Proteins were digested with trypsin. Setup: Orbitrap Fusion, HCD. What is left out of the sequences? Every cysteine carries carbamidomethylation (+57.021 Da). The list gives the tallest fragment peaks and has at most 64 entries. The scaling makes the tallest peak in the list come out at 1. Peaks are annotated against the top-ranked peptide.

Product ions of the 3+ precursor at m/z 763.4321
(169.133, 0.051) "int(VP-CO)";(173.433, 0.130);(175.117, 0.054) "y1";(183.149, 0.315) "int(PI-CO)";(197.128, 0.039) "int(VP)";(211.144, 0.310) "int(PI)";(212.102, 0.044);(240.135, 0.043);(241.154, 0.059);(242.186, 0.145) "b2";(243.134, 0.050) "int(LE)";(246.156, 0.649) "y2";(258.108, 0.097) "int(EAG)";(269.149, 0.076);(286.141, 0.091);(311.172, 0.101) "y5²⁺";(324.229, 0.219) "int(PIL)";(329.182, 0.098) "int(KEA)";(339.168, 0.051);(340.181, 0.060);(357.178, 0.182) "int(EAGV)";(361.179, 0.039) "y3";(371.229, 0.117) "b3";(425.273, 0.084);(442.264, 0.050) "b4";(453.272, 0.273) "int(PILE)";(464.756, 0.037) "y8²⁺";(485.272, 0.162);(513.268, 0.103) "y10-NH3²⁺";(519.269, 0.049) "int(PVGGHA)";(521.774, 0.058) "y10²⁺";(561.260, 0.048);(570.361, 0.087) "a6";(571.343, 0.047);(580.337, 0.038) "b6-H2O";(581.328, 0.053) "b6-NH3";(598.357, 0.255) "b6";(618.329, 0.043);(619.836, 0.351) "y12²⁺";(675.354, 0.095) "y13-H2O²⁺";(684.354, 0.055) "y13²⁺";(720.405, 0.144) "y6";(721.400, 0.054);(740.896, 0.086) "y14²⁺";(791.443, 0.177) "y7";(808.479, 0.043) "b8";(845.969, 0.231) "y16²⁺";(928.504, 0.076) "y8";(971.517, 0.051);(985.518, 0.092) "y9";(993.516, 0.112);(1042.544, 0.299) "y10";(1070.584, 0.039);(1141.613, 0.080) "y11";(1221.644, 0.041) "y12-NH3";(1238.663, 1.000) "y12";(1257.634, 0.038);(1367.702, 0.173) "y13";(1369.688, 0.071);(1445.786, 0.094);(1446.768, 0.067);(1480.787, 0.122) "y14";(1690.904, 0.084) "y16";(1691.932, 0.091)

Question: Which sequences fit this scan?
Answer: LKEAGVPILEPVGGHAVFLDAR
Confidence: near certain
Close rivals: none found

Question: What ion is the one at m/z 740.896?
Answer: m/z 740.896: y14²⁺, the last 14 residues (LEPVGGHAVFLDAR), charge 2+.